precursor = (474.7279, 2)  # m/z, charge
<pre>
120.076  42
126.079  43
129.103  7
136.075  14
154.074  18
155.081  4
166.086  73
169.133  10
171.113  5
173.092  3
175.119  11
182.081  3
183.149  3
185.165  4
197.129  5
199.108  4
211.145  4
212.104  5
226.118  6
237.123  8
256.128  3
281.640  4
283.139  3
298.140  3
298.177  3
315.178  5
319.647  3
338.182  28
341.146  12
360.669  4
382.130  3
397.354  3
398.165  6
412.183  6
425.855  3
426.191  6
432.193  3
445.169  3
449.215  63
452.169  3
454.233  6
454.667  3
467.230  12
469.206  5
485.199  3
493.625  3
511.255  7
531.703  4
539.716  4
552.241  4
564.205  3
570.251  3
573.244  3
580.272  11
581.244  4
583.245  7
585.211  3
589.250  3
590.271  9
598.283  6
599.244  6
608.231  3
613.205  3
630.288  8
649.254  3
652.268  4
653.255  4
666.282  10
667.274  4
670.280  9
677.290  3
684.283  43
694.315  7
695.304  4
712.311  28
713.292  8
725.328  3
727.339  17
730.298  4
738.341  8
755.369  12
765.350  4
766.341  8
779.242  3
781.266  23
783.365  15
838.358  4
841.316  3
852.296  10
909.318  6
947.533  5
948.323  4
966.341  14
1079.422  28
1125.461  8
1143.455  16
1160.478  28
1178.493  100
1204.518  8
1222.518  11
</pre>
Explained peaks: 166.086 [y1], 212.104 [b2], 283.139 [b3], 412.183 [b4], 469.206 [b5], 583.245 [b6], 783.365 [b8], 666.282 [b7-H2O], 667.274 [b7-NH3], 765.350 [b8-H2O], 766.341 [b8-NH3], 755.369 [a8]
Candidate: NPAEGNTVF - 0.98
Modified residues: none
Elemental formula: C41H61N11O15
Calculated mass: 947.4349 Da
Cleavages seen: 6 of 8
Protein: PHD finger protein 20-like protein 1 (PHF20L1, A8MW92)
Location: 917-925
Protein's organism: Homo sapiens
Order taken from the database: N1-P2, T7-V8

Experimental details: This sample is of Homo sapiens origin. Conditions of this sample: strain: C1R.B*35:01; material: B-lymphoblastoid cells; genotype: transfected with HLA-B*35:01; treatment: uninfected; extract: HLA class I peptides immunopurified with W6/32 antibody; fraction: pool 3. Proteolytic digestion was not part of the sample preparation. Analysis was carried out on Q Exactive.